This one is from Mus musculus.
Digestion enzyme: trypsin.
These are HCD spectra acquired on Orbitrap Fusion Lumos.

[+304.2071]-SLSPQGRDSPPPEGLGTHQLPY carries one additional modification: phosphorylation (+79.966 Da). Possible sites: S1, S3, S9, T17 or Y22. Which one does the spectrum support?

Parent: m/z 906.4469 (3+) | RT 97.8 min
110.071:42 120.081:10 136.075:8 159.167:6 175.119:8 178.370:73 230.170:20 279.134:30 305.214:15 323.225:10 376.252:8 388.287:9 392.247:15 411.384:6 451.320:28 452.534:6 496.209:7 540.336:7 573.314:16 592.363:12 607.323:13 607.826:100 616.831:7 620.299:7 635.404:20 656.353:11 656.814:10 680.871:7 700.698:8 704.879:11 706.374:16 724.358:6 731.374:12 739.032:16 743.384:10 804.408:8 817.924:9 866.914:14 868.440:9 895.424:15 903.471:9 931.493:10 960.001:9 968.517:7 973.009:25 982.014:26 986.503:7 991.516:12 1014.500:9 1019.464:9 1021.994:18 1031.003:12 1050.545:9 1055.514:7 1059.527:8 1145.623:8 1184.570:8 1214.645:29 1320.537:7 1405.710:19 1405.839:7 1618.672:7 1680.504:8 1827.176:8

It is on S9, making the peptide [+304.2071]-SLSPQGRDS[+79.9663]PPPEGLGTHQLPY. Compatible with b8++ at 573.314, b3 at 592.363 and b8 at 1145.623: S9. Not compatible: S3. The observation of b1 at 392.247, b8++ at 573.314 and b3 at 592.363 is consistent with S9 and inconsistent with S1. Fits S9, not T17: b13++ at 866.914, b14++ at 895.424 and y13 at 1405.710.

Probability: 99%
Annotation:
| m/z | ion |
|---|---|
| 279.134 | y2 |
| 1405.710 | y13 |
| 392.247 | b1 |
| 592.363 | b3 |
| 1145.623 | b8 |
| 573.314 | b8++ |
| 656.814 | b9++ |
| 866.914 | b13++ |
| 895.424 | b14++ |
| 1031.003 | b17++ |
| 1014.500 | y19-H3PO4++ |
| 1214.645 | b9-H3PO4 |
| 607.826 | b9-H3PO4++ |
| 656.353 | b10-H3PO4++ |
| 704.879 | b11-H3PO4++ |
| 817.924 | b13-H3PO4++ |
| 931.493 | b16-H3PO4++ |
| 982.014 | b17-H3PO4++ |
| 1021.994 | b17-H2O++ |
| 1050.545 | b18-H3PO4++ |
| 110.071 | H immonium |
| 136.075 | Y immonium |
| 305.214 | intact tag |